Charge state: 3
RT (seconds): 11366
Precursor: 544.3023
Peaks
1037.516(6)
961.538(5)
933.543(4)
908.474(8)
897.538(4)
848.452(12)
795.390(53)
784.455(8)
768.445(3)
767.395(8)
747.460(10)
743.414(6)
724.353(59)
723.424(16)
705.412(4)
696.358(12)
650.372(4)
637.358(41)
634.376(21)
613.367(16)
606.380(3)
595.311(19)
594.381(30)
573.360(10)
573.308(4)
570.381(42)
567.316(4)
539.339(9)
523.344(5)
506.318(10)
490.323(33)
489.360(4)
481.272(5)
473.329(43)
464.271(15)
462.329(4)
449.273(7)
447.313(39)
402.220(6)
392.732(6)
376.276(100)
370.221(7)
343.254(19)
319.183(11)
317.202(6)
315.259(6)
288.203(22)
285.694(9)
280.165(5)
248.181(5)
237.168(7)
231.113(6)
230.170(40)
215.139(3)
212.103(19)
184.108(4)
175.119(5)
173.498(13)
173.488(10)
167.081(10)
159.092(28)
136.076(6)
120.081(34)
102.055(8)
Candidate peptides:
- (+229.16)-SFMEAIEFAK(+229.16) (confidence 99%)
Mods: a TMT 6/10/11-plex tag on the N-terminus and a TMT 6/10/11-plex tag on K10
Share of listed intensity explained: 47%
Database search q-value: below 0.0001
Precursor neutral mass: 1629.885 Da
Stretches of unproven order: none
Labelled peaks: 376.276 [y(1)+ +K(+229.16)], 447.313 [y(2)+ +A], 594.381 [y(3)+ +F], 723.424 [y(4)+ +E], 317.202 [b(1)+ +(+229.16)-S], 464.271 [b(2)+ +F], 595.311 [b(3)+ +M], 724.353 [b(4)+ +E], 795.390 [b(5)+ +A], 908.474 [b(6)+ +I], 1037.516 [b(7)+ +E], 705.412 [y(4)-H2O+], 567.316 [a(3)+], 696.358 [a(4)+], 767.395 [a(5)+], 102.055 [imm(E)], 120.081 [imm(F)], 230.170 [whole tag]
Further peaks fit a co-eluting peptide: (+229.16)-LFM(+15.99)PNLVPPK(+229.16) [z=3] - 473.329 [y(2)+], 490.323 [b(2)+], 570.381 [y(3)+], 637.358 [b(3)+], 848.452 [b(5)+], 961.538 [b(6)+]

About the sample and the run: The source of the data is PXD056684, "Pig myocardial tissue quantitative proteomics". Biological source: Sus scrofa domesticus. Experimental condition: strain: Large White; material: myocardial tissue. The sample was digested using trypsin. The measurements used Orbitrap Fusion as the mass spectrometer and HCD for fragmentation.